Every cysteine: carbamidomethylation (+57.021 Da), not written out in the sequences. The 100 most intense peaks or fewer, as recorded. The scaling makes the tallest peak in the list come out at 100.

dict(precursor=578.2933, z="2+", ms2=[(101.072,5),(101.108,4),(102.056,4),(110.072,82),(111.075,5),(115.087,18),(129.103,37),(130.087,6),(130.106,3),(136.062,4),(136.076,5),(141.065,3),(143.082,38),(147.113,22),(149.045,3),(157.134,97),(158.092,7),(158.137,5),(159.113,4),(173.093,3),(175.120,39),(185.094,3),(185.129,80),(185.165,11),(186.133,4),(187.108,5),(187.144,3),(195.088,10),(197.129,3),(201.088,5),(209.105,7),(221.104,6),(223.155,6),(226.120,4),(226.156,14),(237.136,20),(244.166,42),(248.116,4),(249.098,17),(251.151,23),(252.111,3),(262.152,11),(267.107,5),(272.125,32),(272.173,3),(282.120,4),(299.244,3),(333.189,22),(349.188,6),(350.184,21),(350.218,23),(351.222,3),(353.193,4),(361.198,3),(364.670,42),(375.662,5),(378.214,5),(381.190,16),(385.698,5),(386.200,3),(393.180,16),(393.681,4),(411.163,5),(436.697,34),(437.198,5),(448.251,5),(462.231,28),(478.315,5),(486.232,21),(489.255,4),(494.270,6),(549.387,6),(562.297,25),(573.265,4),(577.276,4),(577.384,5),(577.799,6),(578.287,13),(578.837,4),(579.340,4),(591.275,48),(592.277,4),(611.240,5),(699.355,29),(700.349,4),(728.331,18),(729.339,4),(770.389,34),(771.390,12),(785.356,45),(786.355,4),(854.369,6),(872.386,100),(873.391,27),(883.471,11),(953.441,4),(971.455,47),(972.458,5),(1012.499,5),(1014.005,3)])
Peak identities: y1 at 175.120, y2 at 262.152, y3 at 333.189, y4 at 462.231, y5 at 591.275, y6 at 728.331, y6^2 at 364.670, y7 at 785.356, y7^2 at 393.180, y8 at 872.386, y8^2 at 436.697, y9 at 971.455, y9^2 at 486.232, b2 at 185.129, y1-NH3 at 158.092, y5-H2O at 573.265, y8-H2O at 854.369, y9-H2O at 953.441, a2 at 157.134, VS-CO internal at 159.113, EA-CO internal at 173.093, VS internal at 187.108, GH internal at 195.088, EA internal at 201.088, HE-H2O internal at 249.098, HE internal at 267.107, SGH internal at 282.120, VSGH internal at 381.190, SGHE internal at 411.163, Imm-E at 102.056, Imm-H at 110.072, Imm-H isotope at 111.075, a2 isotope at 158.137, b2 isotope at 186.133, y7^2 isotope at 393.681, y8^2 isotope at 437.198, y5 isotope at 592.277, y6 isotope at 729.339, y7 isotope at 786.355, y8 isotope at 873.391, y9 isotope at 972.458
Putative peptide: ALVSGHEEASR
Match confidence: 99%
Other possibilities: none
Modifications: none | Matched intensity: 60% | Cleavages seen: 9 of 10 | Taxon: Neurospora crassa | Observed mass: 1154.572 Da | Stretches of unproven order: A1-L2

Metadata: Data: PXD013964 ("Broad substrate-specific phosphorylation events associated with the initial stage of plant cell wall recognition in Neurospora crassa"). Material from Neurospora crassa was analysed. Experimental condition: strain: FGSC 2489; genotype: wild type; medium: Vogel's salts, pre-grown on 2% sucrose; treatment: D-xylose; dose: 2 mM; time: 2 minute. Digestion of the proteins employed trypsin. Note that the instrument was Q Exactive.